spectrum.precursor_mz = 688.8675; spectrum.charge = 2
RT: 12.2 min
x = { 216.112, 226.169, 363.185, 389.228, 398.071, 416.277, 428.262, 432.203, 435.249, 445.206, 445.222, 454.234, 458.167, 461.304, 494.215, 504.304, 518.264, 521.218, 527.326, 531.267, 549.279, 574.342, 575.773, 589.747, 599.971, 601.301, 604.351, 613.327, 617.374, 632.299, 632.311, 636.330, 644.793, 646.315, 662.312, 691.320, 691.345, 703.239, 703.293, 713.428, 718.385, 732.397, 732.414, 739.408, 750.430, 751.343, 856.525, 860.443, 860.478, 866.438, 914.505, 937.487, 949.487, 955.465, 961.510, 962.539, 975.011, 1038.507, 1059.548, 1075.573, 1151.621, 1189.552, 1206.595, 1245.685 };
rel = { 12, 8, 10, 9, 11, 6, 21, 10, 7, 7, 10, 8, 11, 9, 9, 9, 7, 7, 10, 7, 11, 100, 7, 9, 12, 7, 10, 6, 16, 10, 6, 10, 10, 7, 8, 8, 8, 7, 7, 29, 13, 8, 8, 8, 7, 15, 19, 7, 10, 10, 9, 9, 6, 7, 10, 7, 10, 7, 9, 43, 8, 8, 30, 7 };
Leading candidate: (+57.02)-IMNTFSVVPSPK - 65% or IM(+57.02)NTFSVVPSPK - 10%
The site of the modification is ambiguous.
Neutral mass: 1375.720 Da
Matched peaks under the best match: 527.326 y_5 | 713.428 y_7 | 751.343 b_6 | 860.478 y_8 | 949.487 b_8 | 1075.573 y_10 | 1206.595 y_11

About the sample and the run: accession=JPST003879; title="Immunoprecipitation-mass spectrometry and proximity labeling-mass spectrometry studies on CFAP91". The sample material stems from Mus musculus. The study asks which proteins interact with or lie close to the radial spoke 3 protein CFAP91 in mouse testis and sperm. Testis lysates from wild-type mice and from Cfap91 knockout mice rescued with a CFAP91-BioID2-3xFLAG transgene were immunoprecipitated with anti-FLAG. Sperm from the same genotypes were biotin-labelled and streptavidin pull-downs were analysed by LC-MS/MS. Recorded for this sample: method: nanoLC-MS/MS, timsTOF Pro. Proteins were subjected to digestion with trypsin.